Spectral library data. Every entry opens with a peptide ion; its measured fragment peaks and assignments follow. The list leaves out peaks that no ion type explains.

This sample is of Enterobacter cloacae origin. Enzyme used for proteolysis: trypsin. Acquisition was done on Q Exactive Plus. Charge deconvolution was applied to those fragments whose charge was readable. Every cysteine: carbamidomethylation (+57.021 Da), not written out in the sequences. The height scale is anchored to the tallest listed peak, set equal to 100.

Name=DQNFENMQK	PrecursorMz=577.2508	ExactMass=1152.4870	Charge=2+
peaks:
244.094/100 b2
910.411/98 y7
88.040/63 a1
796.369/55 y6
520.257/50 y4
649.299/50 y5
147.113/46 y1
227.067/44 b2-17
129.103/43 y1-18
258.145/37 y2-17
893.383/30 y7-17
406.213/28 y3
226.083/26 b2-18
275.172/26 y2
358.137/24 b3
120.081/21 imm(F)
130.087/19 y1-17
505.205/16 b4
84.045/15 imm(E-18)
257.161/15 y2-18
341.109/14 b3-17
84.082/14 imm(K-17)
631.286/13 y5-18
216.099/12 a2
101.072/11 imm(Q)
632.277/7 y5-17
87.056/7 imm(N)
102.056/6 imm(E)
488.179/6 b4-17
246.092/6 int. NM
Posterior probability: 0.99

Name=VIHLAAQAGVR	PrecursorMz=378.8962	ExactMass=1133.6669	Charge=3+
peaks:
402.247/100 y4
86.097/64 imm(L/I)
175.119/63 y1
84.045/51 imm(Q-17)
331.210/49 y3
513.280/35 y5-17
101.072/32 imm(Q)
129.103/30 int. GV-28
534.342/27 b5
350.219/27 b3
110.072/25 imm(H)
251.151/18 int. IH
605.379/18 b6
463.308/15 b4
157.134/15 int. LA-28
506.347/13 a5
158.093/9 y1-17
530.308/7 y5
185.165/7 a2
768.433/6 y8-17
185.129/6 int. LA
577.385/6 a6
274.188/4 y2
129.066/4 int. AG
112.088/4 imm(R-17)
393.225/4 int. HLAA
223.156/4 int. IH-28
385.219/4 y4-17
157.097/3 int. GV
Posterior probability: 0.99